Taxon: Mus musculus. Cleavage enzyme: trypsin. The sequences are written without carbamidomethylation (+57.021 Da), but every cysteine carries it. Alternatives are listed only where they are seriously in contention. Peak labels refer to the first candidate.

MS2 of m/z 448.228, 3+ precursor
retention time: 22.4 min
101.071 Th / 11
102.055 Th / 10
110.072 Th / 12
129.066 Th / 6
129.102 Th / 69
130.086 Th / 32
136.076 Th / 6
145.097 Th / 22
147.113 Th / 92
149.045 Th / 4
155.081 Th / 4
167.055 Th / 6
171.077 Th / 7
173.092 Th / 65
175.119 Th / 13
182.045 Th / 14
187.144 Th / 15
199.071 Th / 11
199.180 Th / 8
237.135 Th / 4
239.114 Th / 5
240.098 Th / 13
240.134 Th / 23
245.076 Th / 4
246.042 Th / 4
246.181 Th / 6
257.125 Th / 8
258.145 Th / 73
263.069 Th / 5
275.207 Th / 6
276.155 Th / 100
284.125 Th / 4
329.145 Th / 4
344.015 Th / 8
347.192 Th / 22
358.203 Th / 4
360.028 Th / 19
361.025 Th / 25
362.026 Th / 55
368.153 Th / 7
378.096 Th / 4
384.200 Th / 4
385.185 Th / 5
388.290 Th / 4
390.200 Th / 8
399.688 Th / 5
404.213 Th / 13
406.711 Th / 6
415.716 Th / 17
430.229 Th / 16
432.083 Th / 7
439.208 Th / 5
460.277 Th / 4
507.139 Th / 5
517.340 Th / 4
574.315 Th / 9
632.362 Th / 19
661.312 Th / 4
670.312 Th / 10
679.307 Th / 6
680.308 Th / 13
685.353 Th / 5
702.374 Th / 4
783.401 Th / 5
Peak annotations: 147.113 is y1 | 246.181 is y2 | 460.277 is y4 | 574.315 is y5 | 702.374 is y6 | 415.716 is y7++ | 257.125 is b2 | 385.185 is b3 | 129.102 is y1-H2O | 130.086 is y1-NH3 | 685.353 is y6-NH3 | 406.711 is y7-H2O++ | 239.114 is b2-H2O | 240.098 is b2-NH3 | 368.153 is b3-NH3 | 101.071 is a1 | 329.145 is int(NDV)
Potential peptides:
- QQQQQQNDVVK [almost certain]
Modified residues: none | Matched intensity: 30% | Cleavages seen: 8 of 10 | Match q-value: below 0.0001 | Protein's organism: Mus musculus | Precursor neutral mass: 1341.662 Da | Residues the ladder does not order: D8-V9
Further peaks fit a co-eluting peptide: DM(+15.99)DELKK (2+, m/z 447.72): 263.069 is b2 | 275.207 is y2 | 378.096 is b3 | 388.290 is y3 | 507.139 is b4 | 632.362 is y5